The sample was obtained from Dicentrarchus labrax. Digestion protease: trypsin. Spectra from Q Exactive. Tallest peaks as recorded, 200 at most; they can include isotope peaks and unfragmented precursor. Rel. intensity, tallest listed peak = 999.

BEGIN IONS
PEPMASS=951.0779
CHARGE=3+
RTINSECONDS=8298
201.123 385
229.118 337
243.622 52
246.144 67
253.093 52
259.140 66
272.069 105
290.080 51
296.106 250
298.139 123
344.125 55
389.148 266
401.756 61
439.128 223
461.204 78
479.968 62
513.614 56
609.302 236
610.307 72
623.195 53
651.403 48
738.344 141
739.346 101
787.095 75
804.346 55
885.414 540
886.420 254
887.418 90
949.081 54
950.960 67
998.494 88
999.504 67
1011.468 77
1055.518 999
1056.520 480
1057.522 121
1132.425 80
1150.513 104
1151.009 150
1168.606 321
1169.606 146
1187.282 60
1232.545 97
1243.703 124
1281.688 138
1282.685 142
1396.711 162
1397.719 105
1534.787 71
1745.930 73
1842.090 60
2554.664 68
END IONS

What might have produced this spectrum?
VEC(cam)YDYDNDGSHDLIGIFETTMTR - very high

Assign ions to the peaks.
  201.123 a2
  229.118 b2
  253.093 internal HD
  259.140 y2-NH3
  272.069 internal EC(cam)-H2O
  290.080 internal EC(cam)
  389.148 b3
  439.128 internal C(cam)YD
  609.302 y5
  610.307 y5 iso1
  738.344 y6
  739.346 y6 iso1
  885.414 y7
  886.420 y7 iso1
  887.418 y7 iso2
  998.494 y8
  999.504 y8 iso1
  1011.468 y18^2+
  1055.518 y9
  1056.520 y9 iso1
  1057.522 y9 iso2
  1150.513 y20^2+
  1151.009 y20^2+ iso1
  1168.606 y10
  1169.606 y10 iso1
  1281.688 y11
  1282.685 y11 iso1
  1396.711 y12
  1397.719 y12 iso1

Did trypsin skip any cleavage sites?
No.